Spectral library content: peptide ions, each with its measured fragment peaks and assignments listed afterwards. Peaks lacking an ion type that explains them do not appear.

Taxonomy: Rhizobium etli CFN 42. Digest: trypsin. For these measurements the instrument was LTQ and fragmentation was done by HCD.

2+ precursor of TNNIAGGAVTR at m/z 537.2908
(129.066 2%) = int(AG),(158.093 2%) = y_1-NH3,(175.120 10%) = y_1
(199.072 3%) = b_2-NH3,(200.140 8%) = int(NI-CO),(216.099 35%) = b_2
(228.135 2%) = int(NI),(229.094 2%) = int(NN),(276.168 2%) = y_2
(302.148 2%) = a_3,(312.132 2%) = b_3-H2O,(313.116 5%) = b_3-NH3
(330.142 28%) = b_3,(342.179 2%) = int(NNI),(415.231 7%) = a_4
(425.217 1%) = b_4-H2O,(426.200 3%) = b_4-NH3,(443.227 8%) = b_4
(446.275 2%) = y_4,(497.239 2%) = b_5-NH3,(503.297 4%) = y_5
(514.261 2%) = b_5,(528.778 3%) = precursor-NH3++,(529.277 4%) = precursor-NH3++ M+1
(560.318 41%) = y_6,(631.355 100%) = y_7,(744.440 16%) = y_8
(841.455 2%) = y_9-NH3,(858.483 23%) = y_9
Estimated confidence: 0.99